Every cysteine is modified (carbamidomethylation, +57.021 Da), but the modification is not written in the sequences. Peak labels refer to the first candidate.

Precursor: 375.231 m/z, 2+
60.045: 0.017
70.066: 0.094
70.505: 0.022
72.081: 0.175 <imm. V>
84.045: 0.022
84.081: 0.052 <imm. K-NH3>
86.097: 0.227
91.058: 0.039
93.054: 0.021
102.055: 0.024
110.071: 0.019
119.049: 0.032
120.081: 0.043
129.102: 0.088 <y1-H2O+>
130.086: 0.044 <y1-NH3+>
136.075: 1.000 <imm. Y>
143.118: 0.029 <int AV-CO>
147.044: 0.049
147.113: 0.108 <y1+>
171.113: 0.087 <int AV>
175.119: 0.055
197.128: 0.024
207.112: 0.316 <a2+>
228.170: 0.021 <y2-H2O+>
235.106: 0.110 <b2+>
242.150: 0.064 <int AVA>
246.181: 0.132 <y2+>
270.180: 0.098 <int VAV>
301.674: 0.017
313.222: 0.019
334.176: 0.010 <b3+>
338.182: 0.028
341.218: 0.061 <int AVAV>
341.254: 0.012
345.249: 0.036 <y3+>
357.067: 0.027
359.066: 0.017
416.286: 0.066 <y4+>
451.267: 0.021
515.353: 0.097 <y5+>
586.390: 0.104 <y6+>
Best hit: YAVAVVK [very strong]
Share of listed intensity explained: 77%
Cleavages seen: 6 of 6
Precursor neutral mass: 748.447 Da
Residues whose order the peaks leave open: none

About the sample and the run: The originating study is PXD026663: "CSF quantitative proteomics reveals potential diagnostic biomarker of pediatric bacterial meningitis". The sample derives from Homo sapiens. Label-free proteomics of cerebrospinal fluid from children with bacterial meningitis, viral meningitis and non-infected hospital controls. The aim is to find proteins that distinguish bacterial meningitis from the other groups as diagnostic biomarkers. Sample conditions: material: cerebrospinal fluid. The protein sample was treated with trypsin for digestion. Acquired on Q Exactive. Peaks come from MaxQuant's processed lists, in which most multiply charged fragments are given as 1+.